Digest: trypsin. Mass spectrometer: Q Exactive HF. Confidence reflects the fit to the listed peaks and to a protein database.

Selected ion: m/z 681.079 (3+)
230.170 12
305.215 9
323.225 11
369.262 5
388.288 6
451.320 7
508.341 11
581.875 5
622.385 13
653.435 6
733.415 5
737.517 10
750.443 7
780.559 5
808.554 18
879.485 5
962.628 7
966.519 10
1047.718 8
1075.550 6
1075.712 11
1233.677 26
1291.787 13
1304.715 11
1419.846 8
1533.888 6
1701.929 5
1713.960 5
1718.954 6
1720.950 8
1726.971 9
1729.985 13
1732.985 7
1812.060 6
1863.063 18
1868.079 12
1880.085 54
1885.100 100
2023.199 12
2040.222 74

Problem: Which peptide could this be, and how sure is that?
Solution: {"[TMTpro]-K[TMTpro]APGLSEQNGK[TMTpro]": "99%"}

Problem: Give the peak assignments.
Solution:
* 451.32 = y_1
* 508.34 = y_2
* 622.39 = y_3
* 750.44 = y_4
* 879.49 = y_5
* 966.52 = y_6
* 1233.68 = y_9
* 1304.72 = y_10
* 737.52 = b_1
* 369.26 = b_1++
* 808.55 = b_2
* 962.63 = b_4
* 1075.71 = b_5
* 581.88 = b_6++
* 1291.79 = b_7
* 1419.85 = b_8
* 1533.89 = b_9
* 733.42 = y_4-NH3
* 780.56 = a_2
* 1047.72 = a_5
* 305.22 = cleaved tag

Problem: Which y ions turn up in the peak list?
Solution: y1, y2, y3, y4, y5, y6, y9 and y10.